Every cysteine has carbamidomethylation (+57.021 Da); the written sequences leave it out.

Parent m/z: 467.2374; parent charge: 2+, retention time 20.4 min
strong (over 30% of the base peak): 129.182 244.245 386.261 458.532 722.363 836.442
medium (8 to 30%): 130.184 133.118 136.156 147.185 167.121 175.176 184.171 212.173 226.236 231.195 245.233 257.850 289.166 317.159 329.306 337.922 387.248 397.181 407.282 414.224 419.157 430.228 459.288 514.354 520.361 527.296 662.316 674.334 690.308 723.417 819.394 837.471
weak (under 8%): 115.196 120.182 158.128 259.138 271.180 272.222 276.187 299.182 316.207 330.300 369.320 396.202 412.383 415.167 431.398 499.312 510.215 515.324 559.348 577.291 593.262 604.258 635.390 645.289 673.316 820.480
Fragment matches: b5-NH3 = 510.22, a6 = 662.32, b6 = 690.31, y6 = 722.36, y7-NH3 = 819.39
Peptide matches:
1. PNSDIYPK (prob. 90%)
Modified residues: none | Chemical formula: C42H64N10O14 | Calculated monoisotopic mass: 932.4603 Da | Precursor error: -0.1 ppm | Bonds covered: 2 of 7 | Measured neutral mass: 932.460 Da

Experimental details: The sample: run type: standard. Tandem mass spectra were obtained by HCD. Source: synthetic peptides.